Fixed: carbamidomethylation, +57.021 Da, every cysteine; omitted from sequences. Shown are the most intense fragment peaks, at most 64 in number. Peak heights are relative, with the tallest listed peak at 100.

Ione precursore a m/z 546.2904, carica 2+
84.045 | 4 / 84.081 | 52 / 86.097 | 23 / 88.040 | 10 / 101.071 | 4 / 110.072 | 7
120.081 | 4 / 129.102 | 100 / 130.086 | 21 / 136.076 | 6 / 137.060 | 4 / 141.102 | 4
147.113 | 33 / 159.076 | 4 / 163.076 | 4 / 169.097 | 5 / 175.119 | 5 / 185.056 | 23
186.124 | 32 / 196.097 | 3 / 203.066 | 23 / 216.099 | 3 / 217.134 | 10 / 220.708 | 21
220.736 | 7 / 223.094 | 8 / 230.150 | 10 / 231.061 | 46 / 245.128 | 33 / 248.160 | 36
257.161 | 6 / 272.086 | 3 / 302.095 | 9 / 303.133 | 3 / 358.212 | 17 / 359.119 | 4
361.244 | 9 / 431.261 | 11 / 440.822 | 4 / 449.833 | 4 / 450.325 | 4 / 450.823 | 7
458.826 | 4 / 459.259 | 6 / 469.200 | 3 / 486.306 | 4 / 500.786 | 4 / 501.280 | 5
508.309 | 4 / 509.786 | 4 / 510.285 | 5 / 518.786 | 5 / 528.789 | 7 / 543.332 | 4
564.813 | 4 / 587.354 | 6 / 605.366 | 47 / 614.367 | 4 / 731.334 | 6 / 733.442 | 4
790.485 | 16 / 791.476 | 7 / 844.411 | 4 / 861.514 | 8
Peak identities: [(84.081, "immonium K-NH3"), (86.097, "immonium L/I"), (88.040, "a(1)"), (120.081, "immonium F"), (129.102, "y(1)-H2O"), (130.086, "y(1)-NH3"), (147.113, "y(1)"), (186.124, "internal-GK"), (203.066, "a(2)"), (217.134, "internal-PF-CO"), (230.150, "y(2)-H2O"), (231.061, "b(2)"), (245.128, "internal-PF"), (248.160, "y(2)"), (257.161, "internal-AGK"), (302.095, "b(3)"), (358.212, "internal-PFI"), (359.119, "b(4)"), (361.244, "y(3)"), (431.261, "y(8)²⁺"), (459.259, "internal-PFIT"), (469.200, "b(5)-H2O"), (486.306, "internal-KPFI"), (508.309, "y(4)"), (587.354, "y(5)-H2O"), (605.366, "y(5)"), (731.334, "b(7)"), (790.485, "y(7)"), (844.411, "b(8)"), (861.514, "y(8)")]
Plausible peptides:
1) DDAGKPFITK (0.99)
Modifications: none | Cleavages seen: 8 of 9 | Protein: Protein PSP2 (PSP2, P50109) | Measured neutral mass: 1090.566 Da

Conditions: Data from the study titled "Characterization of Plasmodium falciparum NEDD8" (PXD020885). Derived from Saccharomyces cerevisiae. Experimental condition: strain: BY4741; material: anti-HA immunoprecipitate of cell lysate; genotype: wild type; treatment: anti-HA immunoprecipitation; medium: YPD; extract: in-gel tryptic digest. The digest was prepared with trypsin. Spectra were acquired by HCD fragmentation; the instrument was Q Exactive HF.